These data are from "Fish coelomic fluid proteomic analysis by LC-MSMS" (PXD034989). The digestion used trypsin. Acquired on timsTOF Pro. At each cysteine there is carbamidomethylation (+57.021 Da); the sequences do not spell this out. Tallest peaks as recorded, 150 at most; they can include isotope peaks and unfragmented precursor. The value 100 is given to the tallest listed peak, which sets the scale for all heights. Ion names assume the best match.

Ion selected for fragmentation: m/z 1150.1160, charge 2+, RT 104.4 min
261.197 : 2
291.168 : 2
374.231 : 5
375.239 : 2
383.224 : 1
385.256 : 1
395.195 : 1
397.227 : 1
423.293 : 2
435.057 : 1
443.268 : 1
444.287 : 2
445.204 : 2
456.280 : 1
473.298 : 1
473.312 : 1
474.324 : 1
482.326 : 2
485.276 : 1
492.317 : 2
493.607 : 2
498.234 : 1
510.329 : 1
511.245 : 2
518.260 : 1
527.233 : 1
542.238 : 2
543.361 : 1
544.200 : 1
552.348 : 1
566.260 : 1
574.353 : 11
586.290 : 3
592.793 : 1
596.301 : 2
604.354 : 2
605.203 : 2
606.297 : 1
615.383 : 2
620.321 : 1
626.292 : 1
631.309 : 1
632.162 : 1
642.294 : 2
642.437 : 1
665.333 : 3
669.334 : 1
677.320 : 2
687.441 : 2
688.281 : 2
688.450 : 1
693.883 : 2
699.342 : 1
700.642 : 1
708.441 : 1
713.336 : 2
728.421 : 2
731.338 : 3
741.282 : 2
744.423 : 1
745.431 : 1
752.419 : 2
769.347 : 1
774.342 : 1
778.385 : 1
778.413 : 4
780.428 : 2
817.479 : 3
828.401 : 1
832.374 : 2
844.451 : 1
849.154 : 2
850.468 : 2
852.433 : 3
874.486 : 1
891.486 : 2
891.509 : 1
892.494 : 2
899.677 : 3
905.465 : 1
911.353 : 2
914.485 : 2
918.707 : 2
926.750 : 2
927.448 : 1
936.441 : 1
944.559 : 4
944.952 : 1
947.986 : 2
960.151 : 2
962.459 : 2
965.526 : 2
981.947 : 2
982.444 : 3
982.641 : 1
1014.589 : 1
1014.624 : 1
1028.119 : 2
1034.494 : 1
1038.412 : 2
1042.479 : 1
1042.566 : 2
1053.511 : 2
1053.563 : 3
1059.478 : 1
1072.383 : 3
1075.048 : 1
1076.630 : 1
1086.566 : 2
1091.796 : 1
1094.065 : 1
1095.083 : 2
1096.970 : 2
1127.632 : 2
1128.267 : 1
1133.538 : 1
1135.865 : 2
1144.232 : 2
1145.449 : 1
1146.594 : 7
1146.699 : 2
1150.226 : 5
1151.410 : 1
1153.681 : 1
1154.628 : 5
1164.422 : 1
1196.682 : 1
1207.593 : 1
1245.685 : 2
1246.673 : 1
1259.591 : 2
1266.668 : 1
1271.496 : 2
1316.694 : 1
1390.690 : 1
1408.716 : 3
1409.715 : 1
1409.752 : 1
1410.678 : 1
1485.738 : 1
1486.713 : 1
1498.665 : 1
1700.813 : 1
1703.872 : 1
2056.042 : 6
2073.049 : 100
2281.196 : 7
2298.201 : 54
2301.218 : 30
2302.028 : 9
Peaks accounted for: 374.231 y(3)+ +NIK | 473.312 y(4)+ +V | 574.353 y(5)+ +T | 687.441 y(6)+ +L | 944.559 y(8)+ +QE | 1146.594 y(10)+ +DS | 1245.685 y(11)+ +V | 1408.716 y(12)+ +Y | 778.413 y(13)++ +F | 2073.049 y(18)+ | 423.293 b(4)+ | 510.329 b(5)+ +S | 744.423 b(7)+ +SF | 891.486 b(8)+ +F | 456.280 y(4)-NH3+ | 1390.690 y(12)-H2O+ | 2056.042 y(18)-NH3+ | 492.317 b(5)-H2O+ | 518.260 PVSSF internal | 688.450 y(6)+ 13C | 892.494 b(8)+ 13C | 1409.715 y(12)+ 13C
Call: LIPVSSFFYVDSQELTVNIK [very strong, 99%]
Modifications: none
Elemental formula: C108H167N23O32
Mass error: +1.2 ppm
Cleavages seen: 12 of 19
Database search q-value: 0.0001
Measured neutral mass: 2298.217 Da